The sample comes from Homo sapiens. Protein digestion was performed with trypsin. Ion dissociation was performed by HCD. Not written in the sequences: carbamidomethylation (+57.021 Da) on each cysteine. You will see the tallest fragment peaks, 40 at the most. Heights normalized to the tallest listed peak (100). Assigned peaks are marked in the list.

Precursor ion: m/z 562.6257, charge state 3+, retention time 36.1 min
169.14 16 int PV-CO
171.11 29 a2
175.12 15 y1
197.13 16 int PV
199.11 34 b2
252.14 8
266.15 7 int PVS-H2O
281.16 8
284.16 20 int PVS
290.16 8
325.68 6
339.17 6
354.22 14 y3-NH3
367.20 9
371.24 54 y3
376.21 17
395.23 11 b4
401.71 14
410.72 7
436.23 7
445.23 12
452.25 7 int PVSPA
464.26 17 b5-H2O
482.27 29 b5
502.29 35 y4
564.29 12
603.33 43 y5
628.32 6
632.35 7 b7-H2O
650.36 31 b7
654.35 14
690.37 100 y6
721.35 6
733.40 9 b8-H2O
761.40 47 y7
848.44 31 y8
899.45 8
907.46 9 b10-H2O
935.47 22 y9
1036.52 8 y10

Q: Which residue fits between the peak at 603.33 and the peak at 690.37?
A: The gap is 87.04, which matches serine (S), residue mass 87.03.

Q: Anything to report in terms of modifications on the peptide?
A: None to report.

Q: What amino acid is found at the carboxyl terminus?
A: Arginine (R).

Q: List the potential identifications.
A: PTPVSPATSSASTMPVR [almost certain]

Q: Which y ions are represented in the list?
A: y1, y3, y4, y5, y6, y7, y8, y9 and y10.

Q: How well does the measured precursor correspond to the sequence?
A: Since the calculated m/z is 562.6224, the error works out to +5.8 ppm.

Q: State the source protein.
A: Tumor necrosis factor receptor superfamily member 8 (TNFRSF8, P28908), residues 179 to 195.

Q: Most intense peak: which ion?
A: m/z 690.37 represents y6, namely the last 6 residues (STMPVR), charge 1+.